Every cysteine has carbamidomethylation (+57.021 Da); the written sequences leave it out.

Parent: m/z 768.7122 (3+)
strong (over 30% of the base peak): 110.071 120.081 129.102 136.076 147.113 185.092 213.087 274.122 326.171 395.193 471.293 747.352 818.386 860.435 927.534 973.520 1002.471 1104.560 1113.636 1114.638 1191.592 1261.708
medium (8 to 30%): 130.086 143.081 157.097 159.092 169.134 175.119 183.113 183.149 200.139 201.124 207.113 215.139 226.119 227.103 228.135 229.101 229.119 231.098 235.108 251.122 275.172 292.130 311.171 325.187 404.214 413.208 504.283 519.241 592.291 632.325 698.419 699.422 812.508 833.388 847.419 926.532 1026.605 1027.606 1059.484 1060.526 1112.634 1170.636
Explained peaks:
y1 147.113
y2 275.172
y4 592.291
y6 818.386
y8 1002.471
b2 235.108
b3 292.130
b5 504.283
b8 847.419
b10 1060.526
y1-H2O 129.102
y1-NH3 130.086
a2 207.113
imm Y 136.076
imm W 159.092
Possible identities:
  YAGLVVEDVNIEPSPEWMQK, 0.99
Elemental formula: C104H158N24O33S | Precursor mass error: +0.2 ppm | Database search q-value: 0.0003 | Precursor neutral mass: 2303.115 Da | Order not shown by the fragments: Y1-A2, L4-V5, V6-D8, V9-N10, I11-E12, P13-S14, P15-E16, W17-M18
Likely co-fragmented peptide: ETLSMLLDIDEGAK/2 at m/z 767.89, with b2 231.098, y4 404.214, y5 519.241, y6 632.325, y7 747.352, y8 860.435, y9 973.520, y10 1104.560, y11 1191.592

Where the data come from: The digest was prepared with trypsin. The fragmentation method was HCD, and the measurements were made on Orbitrap Exploris 480.